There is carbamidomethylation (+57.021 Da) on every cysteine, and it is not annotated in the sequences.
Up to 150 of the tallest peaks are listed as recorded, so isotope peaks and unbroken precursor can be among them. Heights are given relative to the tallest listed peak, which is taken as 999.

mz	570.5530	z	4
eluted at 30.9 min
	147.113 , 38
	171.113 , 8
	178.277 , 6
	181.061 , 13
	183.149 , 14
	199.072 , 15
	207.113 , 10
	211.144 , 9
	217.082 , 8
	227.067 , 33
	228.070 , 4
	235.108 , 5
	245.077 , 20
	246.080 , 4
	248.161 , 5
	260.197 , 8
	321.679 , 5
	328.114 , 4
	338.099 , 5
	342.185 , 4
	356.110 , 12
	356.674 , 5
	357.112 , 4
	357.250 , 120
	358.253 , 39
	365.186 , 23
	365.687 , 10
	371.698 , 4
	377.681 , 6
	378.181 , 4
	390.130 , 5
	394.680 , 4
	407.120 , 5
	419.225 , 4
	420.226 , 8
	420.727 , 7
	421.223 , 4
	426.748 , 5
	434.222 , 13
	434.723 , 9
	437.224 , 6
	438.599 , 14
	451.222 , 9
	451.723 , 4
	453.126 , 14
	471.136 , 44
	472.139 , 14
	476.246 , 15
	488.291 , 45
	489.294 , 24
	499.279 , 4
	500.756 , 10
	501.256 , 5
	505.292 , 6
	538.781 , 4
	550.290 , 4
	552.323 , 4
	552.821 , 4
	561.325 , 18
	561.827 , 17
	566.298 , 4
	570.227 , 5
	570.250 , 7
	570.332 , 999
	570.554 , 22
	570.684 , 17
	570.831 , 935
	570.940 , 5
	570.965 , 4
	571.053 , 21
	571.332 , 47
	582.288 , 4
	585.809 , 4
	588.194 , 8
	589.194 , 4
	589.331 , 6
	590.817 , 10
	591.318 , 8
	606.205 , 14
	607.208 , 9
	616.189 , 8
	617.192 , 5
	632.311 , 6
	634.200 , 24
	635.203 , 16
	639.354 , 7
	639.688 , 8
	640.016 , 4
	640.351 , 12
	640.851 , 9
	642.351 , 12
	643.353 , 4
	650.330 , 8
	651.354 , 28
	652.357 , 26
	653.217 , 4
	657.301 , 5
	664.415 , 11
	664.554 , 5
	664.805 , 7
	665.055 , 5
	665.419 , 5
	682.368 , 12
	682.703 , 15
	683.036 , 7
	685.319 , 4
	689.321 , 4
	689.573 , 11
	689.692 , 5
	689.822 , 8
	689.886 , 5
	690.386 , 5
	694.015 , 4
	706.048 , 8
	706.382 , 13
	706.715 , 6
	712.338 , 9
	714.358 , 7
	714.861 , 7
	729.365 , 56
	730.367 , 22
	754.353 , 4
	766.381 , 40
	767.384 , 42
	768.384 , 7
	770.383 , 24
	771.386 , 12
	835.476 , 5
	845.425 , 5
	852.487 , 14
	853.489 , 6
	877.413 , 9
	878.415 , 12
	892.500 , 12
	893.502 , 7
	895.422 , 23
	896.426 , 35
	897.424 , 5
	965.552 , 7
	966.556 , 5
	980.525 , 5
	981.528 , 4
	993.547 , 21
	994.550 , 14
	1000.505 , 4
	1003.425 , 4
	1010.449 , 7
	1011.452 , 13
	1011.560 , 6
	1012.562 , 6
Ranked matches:
1. YAEHRMLVVAEQPLHAMRK (high, 99%)
Modified residues: none
Chemical formula: C100H163N31O26S2
Matched intensity: 9%
Backbone bonds with an ion: 13 of 18
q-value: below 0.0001
What each peak is:
y1	147.113
a2	207.113
b2	235.108
y5++	321.679
b6++	394.680
y7++	426.748
b7++	451.222
b7++ M+1	451.723
b8++	500.756
b8++ M+1	501.256
y4	505.292
b9++	550.290
precursor-NH3++++	566.298
precursor++++	570.554
b10++	585.809
y10++	590.817
y10++ M+1	591.318
y16+++	639.354
y16+++ M+1	639.688
y11++	640.351
y11++ M+1	640.851
y5	642.351
y5 M+1	643.353
b11++	650.330
y17+++	682.368
y17+++ M+1	682.703
y17+++ M+2	683.036
y12++	689.886
y12++ M+1	690.386
y18+++	706.048
y18+++ M+1	706.382
y18+++ M+2	706.715
b12++	714.358
b12++ M+1	714.861
y7	852.487
y7 M+1	853.489
b8	1000.505
Further peaks fit a co-eluting peptide: EDEDYMPIK (2+, m/z 570.25): b2 245.077, y2 260.197, y3 357.250, y4 488.291, y5 651.354, y6 766.381, y7 895.422, y8 1010.449

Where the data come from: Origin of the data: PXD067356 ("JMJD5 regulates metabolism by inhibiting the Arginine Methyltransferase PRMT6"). The study's record names Homo sapiens and Mus musculus. Digestion: trypsin. Data were collected with HCD fragmentation on Orbitrap Fusion Lumos.